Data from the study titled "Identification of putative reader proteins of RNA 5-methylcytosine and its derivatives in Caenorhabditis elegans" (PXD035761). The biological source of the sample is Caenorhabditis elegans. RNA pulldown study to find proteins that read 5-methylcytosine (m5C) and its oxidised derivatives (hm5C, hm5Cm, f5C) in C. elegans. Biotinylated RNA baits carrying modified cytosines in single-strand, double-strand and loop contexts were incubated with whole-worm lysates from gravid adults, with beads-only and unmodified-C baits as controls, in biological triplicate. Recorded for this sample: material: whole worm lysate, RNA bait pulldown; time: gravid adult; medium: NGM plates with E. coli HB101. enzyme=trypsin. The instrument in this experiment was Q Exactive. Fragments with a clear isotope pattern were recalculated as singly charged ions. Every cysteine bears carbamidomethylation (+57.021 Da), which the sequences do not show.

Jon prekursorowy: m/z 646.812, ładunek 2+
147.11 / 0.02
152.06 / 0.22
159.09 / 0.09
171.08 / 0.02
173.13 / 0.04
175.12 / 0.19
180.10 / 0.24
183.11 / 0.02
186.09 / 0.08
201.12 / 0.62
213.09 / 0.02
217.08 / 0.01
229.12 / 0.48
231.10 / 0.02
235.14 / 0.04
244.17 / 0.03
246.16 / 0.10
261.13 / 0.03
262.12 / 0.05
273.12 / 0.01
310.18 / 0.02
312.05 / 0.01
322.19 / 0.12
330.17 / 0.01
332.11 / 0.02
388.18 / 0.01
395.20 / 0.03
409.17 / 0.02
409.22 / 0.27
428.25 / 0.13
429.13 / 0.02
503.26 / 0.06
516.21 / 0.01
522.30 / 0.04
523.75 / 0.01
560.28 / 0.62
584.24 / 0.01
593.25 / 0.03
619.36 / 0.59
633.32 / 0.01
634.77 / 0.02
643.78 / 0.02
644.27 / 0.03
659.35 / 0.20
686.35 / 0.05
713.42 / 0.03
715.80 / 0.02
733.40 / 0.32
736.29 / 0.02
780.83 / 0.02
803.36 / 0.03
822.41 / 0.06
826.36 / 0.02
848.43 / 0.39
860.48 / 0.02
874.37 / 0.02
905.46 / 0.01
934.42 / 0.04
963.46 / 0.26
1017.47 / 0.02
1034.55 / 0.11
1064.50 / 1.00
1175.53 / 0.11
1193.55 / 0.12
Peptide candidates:
1. VETDDNPLSFR, probability 99%
Mods: none
Formula: C55H85N15O21
Theoretical neutral mass: 1291.6044 Da
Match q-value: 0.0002
Protein match: Pre-rRNA-processing protein Ipi1 N-terminal domain-containing protein (CELE_Y48A6C.4, Q9XWK5)
Organism: Caenorhabditis elegans
Peak annotations: 175.12 [y1] | 322.19 [y2] | 409.22 [y3] | 522.30 [y4] | 619.36 [y5] | 310.18 [y5++] | 733.40 [y6] | 848.43 [y7] | 963.46 [y8] | 1064.50 [y9] | 1193.55 [y10] | 229.12 [b2] | 330.17 [b3] | 523.75 [y9-H2O++] | 1175.53 [y10-H2O] | 201.12 [a2] | 213.09 [int ET-H2O] | 217.08 [int TD] | 231.10 [int ET] | 332.11 [int TDD]